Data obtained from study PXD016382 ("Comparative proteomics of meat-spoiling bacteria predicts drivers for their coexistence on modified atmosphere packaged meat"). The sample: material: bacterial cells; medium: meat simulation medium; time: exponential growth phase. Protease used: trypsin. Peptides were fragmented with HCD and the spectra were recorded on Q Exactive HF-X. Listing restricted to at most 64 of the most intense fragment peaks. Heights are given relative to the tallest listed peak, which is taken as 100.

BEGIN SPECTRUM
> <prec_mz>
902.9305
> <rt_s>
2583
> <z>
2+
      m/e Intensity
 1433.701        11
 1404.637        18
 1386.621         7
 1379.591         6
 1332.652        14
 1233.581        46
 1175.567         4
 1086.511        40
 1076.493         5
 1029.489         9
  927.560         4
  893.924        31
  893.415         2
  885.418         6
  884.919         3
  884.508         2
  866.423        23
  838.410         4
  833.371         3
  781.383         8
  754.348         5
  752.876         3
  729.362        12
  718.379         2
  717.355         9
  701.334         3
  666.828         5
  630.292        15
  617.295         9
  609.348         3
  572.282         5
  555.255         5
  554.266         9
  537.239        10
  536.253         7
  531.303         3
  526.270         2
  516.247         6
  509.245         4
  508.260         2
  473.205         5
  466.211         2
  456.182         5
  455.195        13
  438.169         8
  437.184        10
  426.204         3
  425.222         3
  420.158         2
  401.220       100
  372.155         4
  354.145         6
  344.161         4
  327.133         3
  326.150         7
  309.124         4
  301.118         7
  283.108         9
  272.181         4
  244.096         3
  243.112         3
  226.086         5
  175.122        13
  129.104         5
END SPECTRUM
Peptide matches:
#1 ENGATVFGYHVNDPER (confidence 0.99)
Modified residues: none | Theoretical neutral mass: 1803.8176 Da | Error: +16.0 ppm | Bond coverage: 14 of 15 | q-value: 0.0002 | Order taken from the database: P14-E15
Labelled peaks: 175.122 [y1]; 401.220 [y3]; 516.247 [y4]; 630.292 [y5]; 729.362 [y6]; 866.423 [y7]; 1029.489 [y8]; 1086.511 [y9]; 1233.581 [y10]; 617.295 [y10^2+]; 1332.652 [y11]; 666.828 [y11^2+]; 1433.701 [y12]; 717.355 [y12^2+]; 752.876 [y13^2+]; 781.383 [y14^2+]; 838.410 [y15^2+]; 244.096 [b2]; 301.118 [b3]; 372.155 [b4]; 473.205 [b5]; 1076.493 [b10]; 1175.567 [b11]; 1404.637 [b13]; 226.086 [b2-18]; 283.108 [b3-18]; 354.145 [b4-18]; 455.195 [b5-18]; 456.182 [b5-17]; 554.266 [b6-18]; 701.334 [b7-18]; 1386.621 [b13-18]; 344.161 [a4]; 893.924 [precursor-18^2+]; 243.112 [int. NGA]; 327.133 [int. NDP]; 426.204 [int. VNDP]; 466.211 [int. HVND]